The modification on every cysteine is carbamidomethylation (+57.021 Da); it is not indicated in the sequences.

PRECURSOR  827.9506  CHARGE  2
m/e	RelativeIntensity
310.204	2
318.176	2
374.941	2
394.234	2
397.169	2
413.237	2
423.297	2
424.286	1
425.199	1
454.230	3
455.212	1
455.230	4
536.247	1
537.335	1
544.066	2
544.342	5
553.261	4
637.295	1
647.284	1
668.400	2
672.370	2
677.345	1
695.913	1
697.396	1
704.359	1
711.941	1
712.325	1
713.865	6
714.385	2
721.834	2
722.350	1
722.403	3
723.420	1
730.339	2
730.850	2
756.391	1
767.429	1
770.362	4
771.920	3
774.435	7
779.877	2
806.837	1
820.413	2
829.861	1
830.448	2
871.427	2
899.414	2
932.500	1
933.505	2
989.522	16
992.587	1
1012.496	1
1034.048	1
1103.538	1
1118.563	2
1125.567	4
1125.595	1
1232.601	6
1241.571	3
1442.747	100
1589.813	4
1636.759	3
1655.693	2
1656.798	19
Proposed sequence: unknown
Precursor neutral mass: 1653.887 Da

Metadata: Source organism: Mus musculus. Sample conditions: material: sperm; genotype: wild type; extract: urea lysate, trypsin digest. Proteolytic enzyme: trypsin. Instrument used: timsTOF Pro.